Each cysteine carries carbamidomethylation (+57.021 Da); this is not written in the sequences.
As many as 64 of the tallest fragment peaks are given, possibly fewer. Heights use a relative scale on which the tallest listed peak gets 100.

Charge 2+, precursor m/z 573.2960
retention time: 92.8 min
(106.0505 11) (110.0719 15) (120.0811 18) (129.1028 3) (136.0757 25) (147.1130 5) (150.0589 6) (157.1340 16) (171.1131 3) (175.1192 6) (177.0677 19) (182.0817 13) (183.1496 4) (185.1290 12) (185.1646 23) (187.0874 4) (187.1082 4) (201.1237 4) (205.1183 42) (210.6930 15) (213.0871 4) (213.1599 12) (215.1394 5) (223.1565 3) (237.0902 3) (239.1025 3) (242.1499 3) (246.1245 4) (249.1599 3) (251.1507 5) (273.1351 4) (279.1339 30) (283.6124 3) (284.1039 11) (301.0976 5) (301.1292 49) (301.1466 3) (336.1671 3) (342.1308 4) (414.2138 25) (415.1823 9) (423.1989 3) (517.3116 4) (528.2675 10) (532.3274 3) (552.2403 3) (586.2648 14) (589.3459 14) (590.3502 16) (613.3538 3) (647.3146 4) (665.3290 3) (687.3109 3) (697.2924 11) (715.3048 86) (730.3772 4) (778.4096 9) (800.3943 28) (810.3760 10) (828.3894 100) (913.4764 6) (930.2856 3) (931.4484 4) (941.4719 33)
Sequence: YHIGDEILVS
Probability: 99%
Modified residues: none
Error: +0.9 ppm
Share of listed intensity explained: 64%
Cleavages seen: 7 of 9
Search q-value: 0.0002
Source protein: Transforming growth factor-beta-induced protein ig-h3 (TGFBI, Q15582)
Protein's organism: Homo sapiens
Observed mass: 1144.577 Da
Specificity: one end was not made by the enzyme
Order not fixed by the main ion series: Y1-H2, G4-D5
Annotated peaks:
106.0505 y1
205.1183 y2
301.1292 b2
414.2138 b3
586.2648 b5
715.3048 b6
828.3894 b7
941.4719 b8
187.1082 y2-H2O
697.2924 b6-H2O
810.3760 b7-H2O
273.1351 a2
687.3109 a6
800.3943 a7
913.4764 a8
171.1131 int. IG
185.1646 int. LV-CO
213.1599 int. LV
223.1565 int. HI-CO
251.1507 int. HI
415.1823 int. IGDE
423.1989 int. HIGD
110.0719 immonium H
136.0757 immonium Y

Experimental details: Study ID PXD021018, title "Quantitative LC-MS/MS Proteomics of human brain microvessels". Derived from Homo sapiens. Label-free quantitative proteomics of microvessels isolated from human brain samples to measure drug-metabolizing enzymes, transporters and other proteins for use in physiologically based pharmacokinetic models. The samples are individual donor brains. Sample conditions: material: brain microvessels; extract: tryptic peptides (FASP). The digesting enzyme was trypsin. Acquired on Q Exactive HF with HCD.